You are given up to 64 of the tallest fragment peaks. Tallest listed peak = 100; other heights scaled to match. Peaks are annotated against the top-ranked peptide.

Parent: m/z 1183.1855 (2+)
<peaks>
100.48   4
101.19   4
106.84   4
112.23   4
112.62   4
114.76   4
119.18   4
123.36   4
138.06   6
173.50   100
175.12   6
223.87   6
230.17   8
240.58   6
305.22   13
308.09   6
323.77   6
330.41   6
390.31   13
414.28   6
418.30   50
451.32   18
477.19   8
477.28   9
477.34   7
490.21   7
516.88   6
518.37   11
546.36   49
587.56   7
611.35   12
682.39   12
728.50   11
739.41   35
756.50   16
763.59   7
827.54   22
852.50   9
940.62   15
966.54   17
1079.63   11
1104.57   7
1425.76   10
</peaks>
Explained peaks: tag ion 305.22 | a(1) 390.31 | b(1) 418.30 | y(1) 451.32 | a(2) 518.37 | b(2) 546.36 | y(2) 611.35 | y(3) 682.39 | a(4) 728.50 | y(4) 739.41 | b(4) 756.50 | b(5) 827.54 | y(5) 852.50 | b(6) 940.62 | y(6) 966.54 | y(7) 1079.63 | y(10) 1425.76
Ranking: {"[+304.2071]-LQPIALSC[+57.0215]VLNIGAC[+57.0215]K[+304.2071]": 0.99}
Modifications: a TMTpro tag on the N-terminus, carbamidomethylation on C8, carbamidomethylation on C15 and a TMTpro tag on K16 | Mass error: +1.9 ppm | Share of listed intensity explained: 57% | Cleavages seen: 12 of 15 | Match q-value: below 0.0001 | Source protein: Peptidyl-prolyl cis-trans isomerase D (Ppid, Q9CR16) | Position in protein: 268-283 | Protein's organism: Mus musculus | Neutral mass: 2364.356 Da | Order not shown by the fragments: P3-I4, S7-V9

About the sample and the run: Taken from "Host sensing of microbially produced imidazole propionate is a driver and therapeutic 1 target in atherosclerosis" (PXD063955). Sample species: Mus musculus. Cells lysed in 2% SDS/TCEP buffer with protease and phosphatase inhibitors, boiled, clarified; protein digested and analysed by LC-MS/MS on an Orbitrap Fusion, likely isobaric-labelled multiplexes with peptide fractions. Protein digestion was performed with trypsin. The spectra come from Orbitrap Fusion, and fragmentation was by HCD.